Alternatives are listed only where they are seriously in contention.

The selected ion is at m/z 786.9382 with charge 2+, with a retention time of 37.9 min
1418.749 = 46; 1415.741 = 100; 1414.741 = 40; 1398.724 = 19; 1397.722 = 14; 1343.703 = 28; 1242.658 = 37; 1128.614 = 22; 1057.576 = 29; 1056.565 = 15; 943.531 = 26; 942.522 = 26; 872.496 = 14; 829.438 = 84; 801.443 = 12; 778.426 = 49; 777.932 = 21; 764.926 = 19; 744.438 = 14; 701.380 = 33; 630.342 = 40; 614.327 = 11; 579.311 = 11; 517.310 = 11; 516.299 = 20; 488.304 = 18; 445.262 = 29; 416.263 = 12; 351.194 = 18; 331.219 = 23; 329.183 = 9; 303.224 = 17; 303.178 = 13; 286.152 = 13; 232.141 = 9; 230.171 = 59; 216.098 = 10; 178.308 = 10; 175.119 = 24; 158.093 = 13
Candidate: (+229.16)-TNANAQINTLAGR
Probability: 99%
Mods: a TMT 6/10/11-plex tag on the N-terminus | Calculated mass: 1571.8583 Da | Share of listed intensity explained: 70% | Cleavages seen: 12 of 12 | Precursor neutral mass: 1571.862 Da | Residues whose order the peaks leave open: none
What each peak is:
mz,ion
175.12,y1
232.14,y2
303.18,y3
416.26,y4
517.31,y5
744.44,y7
872.50,y8
943.53,y9
1057.58,y10
1128.61,y11
1242.66,y12
331.22,b1
445.26,b2
516.30,b3
630.34,b4
701.38,b5
829.44,b6
942.52,b7
1056.57,b8
158.09,y1-17
286.15,y3-17
614.33,y6-17
303.22,a1
488.30,a3
801.44,a6
777.93,prec-18^2+
778.43,prec-17^2+
216.10,int NT
329.18,int INT
230.17,intact tag

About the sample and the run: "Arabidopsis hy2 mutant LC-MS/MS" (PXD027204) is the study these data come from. Organism(s): Arabidopsis thaliana. Conditions of this sample: strain: Col-4; material: seedlings; genotype: wild type; medium: half-strength Murashige and Skoog, 1% sucrose, agar; fraction: 5. Proteolytic enzyme: trypsin. Measured on Orbitrap Fusion Lumos (HCD).